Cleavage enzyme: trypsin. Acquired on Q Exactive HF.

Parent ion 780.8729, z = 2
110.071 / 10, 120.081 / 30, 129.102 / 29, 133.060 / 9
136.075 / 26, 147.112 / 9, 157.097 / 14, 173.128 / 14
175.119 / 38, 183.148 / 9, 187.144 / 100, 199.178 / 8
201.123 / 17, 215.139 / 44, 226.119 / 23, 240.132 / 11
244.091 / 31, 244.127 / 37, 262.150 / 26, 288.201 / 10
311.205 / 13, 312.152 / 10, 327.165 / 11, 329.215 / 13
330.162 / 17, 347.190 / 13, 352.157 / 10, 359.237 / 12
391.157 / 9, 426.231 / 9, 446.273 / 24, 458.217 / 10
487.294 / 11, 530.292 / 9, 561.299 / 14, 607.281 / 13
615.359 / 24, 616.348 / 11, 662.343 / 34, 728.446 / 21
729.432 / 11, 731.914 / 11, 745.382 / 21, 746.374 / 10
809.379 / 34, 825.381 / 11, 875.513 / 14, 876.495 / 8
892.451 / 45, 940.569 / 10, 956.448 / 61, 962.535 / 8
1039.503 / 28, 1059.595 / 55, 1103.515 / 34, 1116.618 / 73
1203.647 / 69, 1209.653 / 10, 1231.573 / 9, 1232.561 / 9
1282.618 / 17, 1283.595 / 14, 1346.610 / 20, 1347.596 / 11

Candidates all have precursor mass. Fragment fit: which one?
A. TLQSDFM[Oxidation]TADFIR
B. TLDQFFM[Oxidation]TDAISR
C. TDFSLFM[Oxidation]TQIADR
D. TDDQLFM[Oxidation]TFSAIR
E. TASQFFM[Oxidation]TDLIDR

The answer is B.

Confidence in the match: almost certain
Annotation: 175.119 = y1 | 262.150 = y2 | 446.273 = y4 | 561.299 = y5 | 662.343 = y6 | 809.379 = y7 | 956.448 = y8 | 1103.515 = y9 | 1231.573 = y10 | 1346.610 = y11 | 215.139 = b2 | 330.162 = b3 | 458.217 = b4 | 745.382 = y7-CH4SO | 892.451 = y8-CH4SO | 607.281 = y10-H2O++ | 312.152 = b3-H2O | 187.144 = a2 | 120.081 = imm(F)
Likely also present: VGSLSGPSFIQQALR [z=2] - 157.097 = b2 | 244.127 = b3 | 288.201 = y2 | 359.237 = y3 | 487.294 = y4 | 615.359 = y5 | 875.513 = y7 | 962.535 = y8 | 1059.595 = y9 | 1116.618 = y10 | 1203.647 = y11